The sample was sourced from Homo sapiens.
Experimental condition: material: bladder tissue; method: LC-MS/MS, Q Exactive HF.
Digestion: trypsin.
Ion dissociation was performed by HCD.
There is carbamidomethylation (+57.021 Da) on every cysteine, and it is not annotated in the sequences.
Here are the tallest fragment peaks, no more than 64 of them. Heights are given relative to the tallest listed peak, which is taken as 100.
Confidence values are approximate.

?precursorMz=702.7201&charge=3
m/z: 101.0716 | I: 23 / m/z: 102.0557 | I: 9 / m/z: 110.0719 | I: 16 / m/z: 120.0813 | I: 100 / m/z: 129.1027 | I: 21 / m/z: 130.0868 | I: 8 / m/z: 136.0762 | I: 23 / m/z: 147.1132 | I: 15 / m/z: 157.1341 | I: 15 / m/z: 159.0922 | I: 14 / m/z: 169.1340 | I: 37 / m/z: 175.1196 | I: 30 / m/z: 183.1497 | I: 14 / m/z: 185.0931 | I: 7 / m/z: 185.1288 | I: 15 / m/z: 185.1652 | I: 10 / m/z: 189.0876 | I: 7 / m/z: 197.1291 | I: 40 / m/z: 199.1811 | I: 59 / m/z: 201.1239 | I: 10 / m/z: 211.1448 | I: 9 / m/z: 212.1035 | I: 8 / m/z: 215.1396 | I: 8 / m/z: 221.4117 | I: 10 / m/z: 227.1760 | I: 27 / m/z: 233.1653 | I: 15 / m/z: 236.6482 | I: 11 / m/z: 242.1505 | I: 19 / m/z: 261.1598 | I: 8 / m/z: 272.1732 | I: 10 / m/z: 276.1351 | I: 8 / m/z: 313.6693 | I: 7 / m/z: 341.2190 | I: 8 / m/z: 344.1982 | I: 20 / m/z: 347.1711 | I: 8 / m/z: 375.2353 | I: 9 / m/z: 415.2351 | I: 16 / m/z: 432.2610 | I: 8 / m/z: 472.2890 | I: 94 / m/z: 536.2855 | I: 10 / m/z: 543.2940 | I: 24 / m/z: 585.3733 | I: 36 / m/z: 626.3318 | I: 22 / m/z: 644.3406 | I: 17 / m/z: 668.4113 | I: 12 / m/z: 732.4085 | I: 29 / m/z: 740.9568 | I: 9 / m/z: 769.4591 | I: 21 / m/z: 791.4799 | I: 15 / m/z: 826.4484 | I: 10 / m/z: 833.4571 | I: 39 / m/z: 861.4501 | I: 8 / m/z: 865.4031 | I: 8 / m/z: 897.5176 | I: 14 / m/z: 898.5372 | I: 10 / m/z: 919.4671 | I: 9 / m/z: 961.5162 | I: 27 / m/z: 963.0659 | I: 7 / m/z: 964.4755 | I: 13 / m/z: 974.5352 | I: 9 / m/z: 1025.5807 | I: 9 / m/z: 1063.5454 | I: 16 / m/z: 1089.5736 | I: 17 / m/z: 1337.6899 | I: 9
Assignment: LLPVFAQTFQQTM(ox)LPSIR (confident, 99%)
Modified residues: oxidation on M13; Matched intensity: 67%; Protein: E3 ubiquitin-protein ligase HECTD1 (HECTD1, Q9ULT8); Residues: 524-541; Residues whose order the peaks leave open: P3-Q7, T8-F9, S16-I17
Annotated peaks:
m/z: 101.0716 | I: 23 (imm(Q)) / m/z: 102.0557 | I: 9 (?) / m/z: 110.0719 | I: 16 (?) / m/z: 120.0813 | I: 100 (imm(F)) / m/z: 129.1027 | I: 21 (?) / m/z: 130.0868 | I: 8 (?) / m/z: 136.0762 | I: 23 (?) / m/z: 147.1132 | I: 15 (?) / m/z: 157.1341 | I: 15 (?) / m/z: 159.0922 | I: 14 (?) / m/z: 169.1340 | I: 37 (int. PV-CO) / m/z: 175.1196 | I: 30 (y1) / m/z: 183.1497 | I: 14 (int. LP-CO) / m/z: 185.0931 | I: 7 (int. PS) / m/z: 185.1288 | I: 15 (?) / m/z: 185.1652 | I: 10 (?) / m/z: 189.0876 | I: 7 (?) / m/z: 197.1291 | I: 40 (int. PV) / m/z: 199.1811 | I: 59 (a2) / m/z: 201.1239 | I: 10 (int. SI) / m/z: 211.1448 | I: 9 (int. LP) / m/z: 212.1035 | I: 8 (?) / m/z: 215.1396 | I: 8 (?) / m/z: 221.4117 | I: 10 (?) / m/z: 227.1760 | I: 27 (b2) / m/z: 233.1653 | I: 15 (?) / m/z: 236.6482 | I: 11 (y4++) / m/z: 242.1505 | I: 19 (?) / m/z: 261.1598 | I: 8 (?) / m/z: 272.1732 | I: 10 (?) / m/z: 276.1351 | I: 8 (int. FQ) / m/z: 313.6693 | I: 7 (?) / m/z: 341.2190 | I: 8 (?) / m/z: 344.1982 | I: 20 (int. PVF) / m/z: 347.1711 | I: 8 (int. FAQ) / m/z: 375.2353 | I: 9 (y3) / m/z: 415.2351 | I: 16 (int. PVFA) / m/z: 432.2610 | I: 8 (?) / m/z: 472.2890 | I: 94 (y4) / m/z: 536.2855 | I: 10 (y9-H2O++) / m/z: 543.2940 | I: 24 (int. PVFAQ) / m/z: 585.3733 | I: 36 (y5) / m/z: 626.3318 | I: 22 (?) / m/z: 644.3406 | I: 17 (int. PVFAQT) / m/z: 668.4113 | I: 12 (y6-CH4SO) / m/z: 732.4085 | I: 29 (y6) / m/z: 740.9568 | I: 9 (?) / m/z: 769.4591 | I: 21 (b7) / m/z: 791.4799 | I: 15 (?) / m/z: 826.4484 | I: 10 (?) / m/z: 833.4571 | I: 39 (y7) / m/z: 861.4501 | I: 8 (?) / m/z: 865.4031 | I: 8 (?) / m/z: 897.5176 | I: 14 (y8-CH4SO) / m/z: 898.5372 | I: 10 (?) / m/z: 919.4671 | I: 9 (?) / m/z: 961.5162 | I: 27 (y8) / m/z: 963.0659 | I: 7 (?) / m/z: 964.4755 | I: 13 (?) / m/z: 974.5352 | I: 9 (?) / m/z: 1025.5807 | I: 9 (y9-CH4SO) / m/z: 1063.5454 | I: 16 (?) / m/z: 1089.5736 | I: 17 (y9) / m/z: 1337.6899 | I: 9 (y11)